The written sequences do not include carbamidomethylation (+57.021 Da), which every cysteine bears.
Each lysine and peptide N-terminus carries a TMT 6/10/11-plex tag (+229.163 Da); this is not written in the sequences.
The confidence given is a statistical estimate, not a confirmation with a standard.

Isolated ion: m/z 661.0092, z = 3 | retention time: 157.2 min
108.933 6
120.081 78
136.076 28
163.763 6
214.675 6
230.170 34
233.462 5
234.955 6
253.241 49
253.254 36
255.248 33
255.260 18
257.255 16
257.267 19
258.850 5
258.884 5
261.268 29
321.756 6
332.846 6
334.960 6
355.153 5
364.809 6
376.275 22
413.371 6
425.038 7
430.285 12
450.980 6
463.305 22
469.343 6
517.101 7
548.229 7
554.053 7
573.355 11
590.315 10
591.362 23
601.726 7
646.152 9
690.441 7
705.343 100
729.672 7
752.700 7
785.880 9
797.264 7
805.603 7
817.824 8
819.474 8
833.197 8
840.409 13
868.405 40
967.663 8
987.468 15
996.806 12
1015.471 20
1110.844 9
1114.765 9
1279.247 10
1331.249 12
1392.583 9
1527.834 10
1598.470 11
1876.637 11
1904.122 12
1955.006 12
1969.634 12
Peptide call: SICDYFFEVQSK
Assignment confidence: 0.99
Lower-ranked matches: -
Mods: only the fixed ones; Chemical formula: C85[13C]8H139N17[15N]2O26S; Calculated mass: 1980.0068 Da; Precursor error: -0.5 ppm; Explained intensity: 44%; Backbone bonds with an ion: 9 of 11; Protein match: AP-3 complex subunit mu (MGAL_10B070620, A0A8B6H9N7); Residues: 27-38; Taxon: Mytilus galloprovincialis
Explained peaks: 376.275 -> y1, 463.305 -> y2, 591.362 -> y3, 819.474 -> y5, 430.285 -> b2, 590.315 -> b3, 705.343 -> b4, 868.405 -> b5, 1015.471 -> b6, 573.355 -> y3-H2O, 840.409 -> a5, 120.081 -> Imm-F, 136.076 -> Imm-Y, 230.170 -> cleaved tag

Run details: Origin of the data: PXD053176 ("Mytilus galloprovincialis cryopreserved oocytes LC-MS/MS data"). Sample species: Mytilus galloprovincialis. Recorded for this sample: material: oocytes; multiplexed conditions: seawater control, DMSO 1.5 M, ethylene glycol 1.5 M, each cryoprotectant with flash freezing or monitored slow freezing; fraction: 6. The protein sample was treated with trypsin for digestion. Instrument of acquisition: LTQ Orbitrap Elite.